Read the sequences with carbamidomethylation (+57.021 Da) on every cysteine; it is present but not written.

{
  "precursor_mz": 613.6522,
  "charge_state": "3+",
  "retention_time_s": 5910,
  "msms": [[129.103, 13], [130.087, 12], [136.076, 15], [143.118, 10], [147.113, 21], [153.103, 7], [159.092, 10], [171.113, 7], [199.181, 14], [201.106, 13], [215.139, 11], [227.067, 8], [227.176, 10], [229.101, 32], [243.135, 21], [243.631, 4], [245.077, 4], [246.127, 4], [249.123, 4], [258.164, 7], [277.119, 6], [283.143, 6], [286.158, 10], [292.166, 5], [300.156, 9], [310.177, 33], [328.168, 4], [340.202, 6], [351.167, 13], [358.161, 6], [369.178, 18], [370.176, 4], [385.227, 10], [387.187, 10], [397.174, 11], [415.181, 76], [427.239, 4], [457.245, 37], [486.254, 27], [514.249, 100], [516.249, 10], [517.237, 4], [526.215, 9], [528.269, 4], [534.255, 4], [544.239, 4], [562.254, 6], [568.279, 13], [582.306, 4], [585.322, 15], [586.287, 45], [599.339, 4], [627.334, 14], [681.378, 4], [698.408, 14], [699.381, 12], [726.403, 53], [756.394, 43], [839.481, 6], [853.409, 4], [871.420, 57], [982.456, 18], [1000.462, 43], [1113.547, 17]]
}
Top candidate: PMWVVLLEDGIEFYK
Conf.: 0.98
Modifications: none | Chemical formula: C89H131N17O23S | Monoisotopic mass: 1837.9324 Da | Error: +1.3 ppm | Intensity explained: 83% | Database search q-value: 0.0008 | From protein: Pleckstrin (PLEK, P08567) | Residues: 23-37 | Taxon: Homo sapiens
Fragment ions:
514.249,b4
415.181,b3
871.420,y7
726.403,b6
586.287,y4
1000.462,y8
756.394,y6
457.245,y3
310.177,y2
229.101,b2
486.254,a4
243.135,internal LE
147.113,y1
982.456,y8-H2O
1113.547,y9
136.076,Imm-Y
698.408,a6
199.181,internal LL-CO
201.106,a2
129.103,y1-H2O
568.279,y4-H2O
130.087,y1-NH3
397.174,b3-H2O
215.139,internal LE-CO
159.092,Imm-W
286.158,internal WV
227.176,internal LL
143.118,internal GI-CO
385.227,internal WVV
387.187,a3
300.156,internal GIE
227.067,internal ED-H2O
171.113,internal GI
277.119,internal EF
358.161,internal LED
839.481,b7
292.166,y2-H2O
245.077,internal ED
853.409,y7-H2O
249.123,internal EF-CO

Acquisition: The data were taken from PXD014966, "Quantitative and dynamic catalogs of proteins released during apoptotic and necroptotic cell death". The specimen is from Homo sapiens. Experimental condition: time: 3 h; method: label-free. Cleavage enzyme: trypsin. The method of fragmentation was HCD.